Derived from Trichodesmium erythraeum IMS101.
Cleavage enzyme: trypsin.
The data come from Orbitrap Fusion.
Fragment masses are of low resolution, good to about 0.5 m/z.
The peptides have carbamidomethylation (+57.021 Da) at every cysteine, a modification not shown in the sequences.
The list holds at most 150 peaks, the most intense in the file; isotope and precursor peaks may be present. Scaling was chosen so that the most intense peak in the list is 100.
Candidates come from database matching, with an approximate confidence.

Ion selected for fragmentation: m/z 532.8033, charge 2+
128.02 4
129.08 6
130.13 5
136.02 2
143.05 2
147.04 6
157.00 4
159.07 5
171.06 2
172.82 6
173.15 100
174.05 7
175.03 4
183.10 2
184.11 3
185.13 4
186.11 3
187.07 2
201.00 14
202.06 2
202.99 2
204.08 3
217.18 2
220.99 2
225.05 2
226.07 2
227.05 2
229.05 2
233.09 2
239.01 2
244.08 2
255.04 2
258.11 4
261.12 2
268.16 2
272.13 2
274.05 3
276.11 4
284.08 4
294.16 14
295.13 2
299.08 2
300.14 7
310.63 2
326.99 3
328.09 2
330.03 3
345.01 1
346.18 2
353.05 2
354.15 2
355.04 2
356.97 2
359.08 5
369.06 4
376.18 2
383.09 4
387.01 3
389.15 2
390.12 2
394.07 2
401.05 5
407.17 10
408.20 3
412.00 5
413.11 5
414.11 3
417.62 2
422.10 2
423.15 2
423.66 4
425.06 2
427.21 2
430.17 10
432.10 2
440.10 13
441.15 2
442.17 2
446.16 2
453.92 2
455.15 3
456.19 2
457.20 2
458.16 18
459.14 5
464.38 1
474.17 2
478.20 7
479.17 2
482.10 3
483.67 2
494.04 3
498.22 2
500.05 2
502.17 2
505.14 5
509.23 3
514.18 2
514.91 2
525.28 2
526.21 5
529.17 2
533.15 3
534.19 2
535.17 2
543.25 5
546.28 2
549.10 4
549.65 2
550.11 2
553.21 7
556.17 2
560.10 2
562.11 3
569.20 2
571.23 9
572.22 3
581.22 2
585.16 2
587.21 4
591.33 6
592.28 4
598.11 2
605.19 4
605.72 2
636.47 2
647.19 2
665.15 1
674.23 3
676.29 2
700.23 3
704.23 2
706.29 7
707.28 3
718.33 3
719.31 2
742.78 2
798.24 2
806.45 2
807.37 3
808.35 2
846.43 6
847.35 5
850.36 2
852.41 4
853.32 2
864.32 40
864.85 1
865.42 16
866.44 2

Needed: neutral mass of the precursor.
1063.592 Da, which is the difference m/z − 1.00728 multiplied by 2.

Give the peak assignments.
147.04 (y1); 294.16 (y2); 407.17 (y3); 478.20 (y4); 591.33 (y5); 706.29 (y6); 807.37 (y7); 864.32 (y8); 201.00 (b2); 258.11 (b3); 359.08 (b4); 587.21 (b6); 276.11 (y2-H2O); 183.10 (b2-H2O); 569.20 (b6-H2O); 173.15 (a2); 408.20 (y3 isotope); 479.17 (y4 isotope); 707.28 (y6 isotope)

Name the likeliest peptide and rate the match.
SLGTDLAIFK
Probability: 99%

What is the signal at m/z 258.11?
The peak at m/z 258.11 comes from b3, that is, the first 3 residues (SLG), charge 1+.